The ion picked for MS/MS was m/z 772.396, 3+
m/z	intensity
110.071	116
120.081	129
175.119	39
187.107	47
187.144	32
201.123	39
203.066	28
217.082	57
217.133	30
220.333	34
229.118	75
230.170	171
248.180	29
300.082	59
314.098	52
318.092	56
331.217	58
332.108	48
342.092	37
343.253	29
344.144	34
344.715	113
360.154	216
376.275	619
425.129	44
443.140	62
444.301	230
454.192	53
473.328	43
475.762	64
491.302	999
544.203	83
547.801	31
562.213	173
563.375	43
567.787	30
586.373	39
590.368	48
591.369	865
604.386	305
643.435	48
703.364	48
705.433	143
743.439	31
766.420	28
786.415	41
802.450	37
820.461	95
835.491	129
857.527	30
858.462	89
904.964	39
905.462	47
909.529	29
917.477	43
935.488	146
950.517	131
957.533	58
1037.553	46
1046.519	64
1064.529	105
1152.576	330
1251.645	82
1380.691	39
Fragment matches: y2 491.302, b3 591.369, y1 376.275, b8 1152.576, y3 604.386, b2 444.301, int(PFD) 360.154, int(PFDSD) 562.213, intact tag 230.170, y6 935.488, y4 705.433, b6 950.517, immonium F 120.081, b5 835.491, y7 1064.529, y5 820.461, b9 1251.645, int(VE) 229.118, y7-H2O 1046.519, int(DSD-H2O) 300.082, b1 331.217, int(DT) 217.082, int(DSD) 318.092, int(DDT-H2O) 314.098, int(DDT) 332.108, b7 1037.553, a3 563.375, y6-H2O 917.477, y3-H2O 586.373, b10 1380.691, int(VE-CO) 201.123, y5-H2O 802.450, int(DVE) 344.144, int(DS) 203.066
Call: [TMT6plex]-TIFPFDSDVEDDTIDK[TMT6plex] 99%
Modifications: a TMT 6/10/11-plex tag on the N-terminus and a TMT 6/10/11-plex tag on K16
Calculated mass: 2314.1622 Da
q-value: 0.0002
Measured neutral mass: 2314.166 Da
Probably co-isolated: [TMT6plex]-IATALGTFESHVDVVALGER, 3+, precursor 772.10. Ions: y1 175.119, y7 743.439, b7 857.527, y8 858.462, y9 957.533

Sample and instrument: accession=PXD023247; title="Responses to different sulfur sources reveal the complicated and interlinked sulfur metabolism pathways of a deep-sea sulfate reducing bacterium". Material from Oceanidesulfovibrio marinus was analysed. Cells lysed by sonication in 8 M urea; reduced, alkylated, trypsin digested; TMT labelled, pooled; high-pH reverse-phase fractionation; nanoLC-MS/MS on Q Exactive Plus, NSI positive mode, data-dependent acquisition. Experimental condition: run type: fraction series; strain: CS1; material: cells. Cleavage enzyme: trypsin. The instrument was Q Exactive Plus, and the fragmentation method was HCD.